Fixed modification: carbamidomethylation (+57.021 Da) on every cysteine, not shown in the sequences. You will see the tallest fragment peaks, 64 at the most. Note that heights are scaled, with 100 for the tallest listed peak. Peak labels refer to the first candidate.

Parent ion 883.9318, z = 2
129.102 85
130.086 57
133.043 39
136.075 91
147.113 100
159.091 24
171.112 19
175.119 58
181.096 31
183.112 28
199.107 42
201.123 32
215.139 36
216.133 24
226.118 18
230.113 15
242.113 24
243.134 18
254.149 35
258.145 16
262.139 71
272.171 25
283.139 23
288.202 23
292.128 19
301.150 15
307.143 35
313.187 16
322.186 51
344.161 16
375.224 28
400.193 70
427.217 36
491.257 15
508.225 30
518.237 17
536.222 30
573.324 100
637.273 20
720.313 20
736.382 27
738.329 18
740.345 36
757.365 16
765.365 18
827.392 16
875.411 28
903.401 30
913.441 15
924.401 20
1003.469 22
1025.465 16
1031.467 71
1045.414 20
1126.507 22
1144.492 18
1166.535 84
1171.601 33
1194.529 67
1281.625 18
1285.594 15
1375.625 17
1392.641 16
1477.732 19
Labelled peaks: y1 +K (147.113); y2 +D (262.139); y3 +I (375.224); y5 +PT (573.324); y6 +Y (736.382); b4 (400.193); b7 +GPW (740.345); b8 +Y (903.401); b9 +Q (1031.467); b10 +Y (1194.529); b12 +PT (1392.641); y1-H2O (129.102); y1-NH3 (130.086); a9 (1003.469); a10 (1166.535); p-NH3(2+) (875.411); internal PTID (427.217); Y immonium (136.075); W immonium (159.091)
Sequence: ARGDGPWYQYPTIDK, probability 99%
PTMs: none
Molecular formula: C81H115N21O24
Calculated monoisotopic mass: 1765.8424 Da
Mass error: +3.8 ppm
Intensity explained: 49%
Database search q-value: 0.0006
Neutral mass: 1765.849 Da

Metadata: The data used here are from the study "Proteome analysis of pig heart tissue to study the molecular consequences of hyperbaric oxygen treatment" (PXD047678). The biological material was derived from Sus scrofa domesticus. Recorded for this sample: material: heart tissue (left ventricle); treatment: control (normobaric ventilation); extract: Triton X-100 soluble supernatant. Proteolysis: trypsin. MS instrument: Q Exactive | fragmentation: HCD.